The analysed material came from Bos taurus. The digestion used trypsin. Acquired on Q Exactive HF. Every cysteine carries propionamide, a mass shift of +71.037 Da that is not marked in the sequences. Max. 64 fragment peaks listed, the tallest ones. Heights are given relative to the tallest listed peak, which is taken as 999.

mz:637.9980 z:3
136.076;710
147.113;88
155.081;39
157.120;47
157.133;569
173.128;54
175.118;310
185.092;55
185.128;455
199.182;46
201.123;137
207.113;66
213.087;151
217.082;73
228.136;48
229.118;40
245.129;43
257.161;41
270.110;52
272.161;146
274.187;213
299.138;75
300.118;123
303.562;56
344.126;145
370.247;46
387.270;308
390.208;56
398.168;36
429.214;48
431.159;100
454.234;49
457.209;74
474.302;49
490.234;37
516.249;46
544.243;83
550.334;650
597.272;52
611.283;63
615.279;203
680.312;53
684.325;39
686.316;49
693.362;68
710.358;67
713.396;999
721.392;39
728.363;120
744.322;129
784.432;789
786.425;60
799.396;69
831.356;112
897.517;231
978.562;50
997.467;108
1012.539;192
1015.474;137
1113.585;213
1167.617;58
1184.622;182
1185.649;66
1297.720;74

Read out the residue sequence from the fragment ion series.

The uncharged mass of the precursor at m/z 637.9980 (3+) is 1910.972 Da.

y-ion series, C-terminus onward, starting at 19.018 (water plus a proton):
y1 175.118: +156.100 = R
y2 274.187: +99.069 = V
y3 387.270: +113.083 = L/I
y4 550.334: +163.064 = Y
y5 713.396: +163.062 = Y
y6 784.432: +71.036 = A
y7 897.517: +113.085 = L/I
y8 1012.539: +115.022 = D
y9 1113.585: +101.046 = T
y10 1184.622: +71.037 = A
y11 1297.720: +113.098 = L/I
From the last y ion up to MH+: 614.26 = an unassigned stretch

b ladder (N-terminus first), start = proton (1.007):
b2 185.128: +184.121 = a mass that would fit A + L/I
b3 272.161: +87.033 = S
b? 615.279: +343.118 = an unassigned stretch
b? 728.363: +113.084 = L/I
b? 799.396: +71.033 = A
b? 1015.474: +216.078 = a mass that would fit D + T, or E + S

Sequence with mass gaps: (184.121 Da)S(343.118 Da)LATDLAYYLVR. Read L as L or I.

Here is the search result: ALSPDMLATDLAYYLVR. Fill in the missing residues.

- AL: calculated 184.121, observed 184.121
- PDM: calculated 343.120, observed 343.118
Its calculated mass is 1910.981 Da, and the precursor gives 1910.972.

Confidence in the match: almost certain, 99%
Identified fragments:
Y immonium: 136.076
a2: 157.133
LS-CO internal: 173.128
y1: 175.118
SP internal: 185.092
b2: 185.128
LS internal: 201.123
PD internal: 213.087
TD internal: 217.082
DL internal: 229.118
ML internal: 245.129
y2-NH3: 257.161
b3: 272.161
y2: 274.187
SPD internal: 300.118
PDM internal: 344.126
y3-NH3: 370.247
y3: 387.270
AYY internal: 398.168
SPDM internal: 431.159
PDML internal: 457.209
y4: 550.334
b6-H2O: 597.272
b6: 615.279
b7-H2O: 710.358
y5: 713.396
b7: 728.363
y6: 784.432
b8: 799.396
y7: 897.517
b10-H2O: 997.467
y8: 1012.539
b10: 1015.474
y9: 1113.585
y10: 1184.622
y11: 1297.720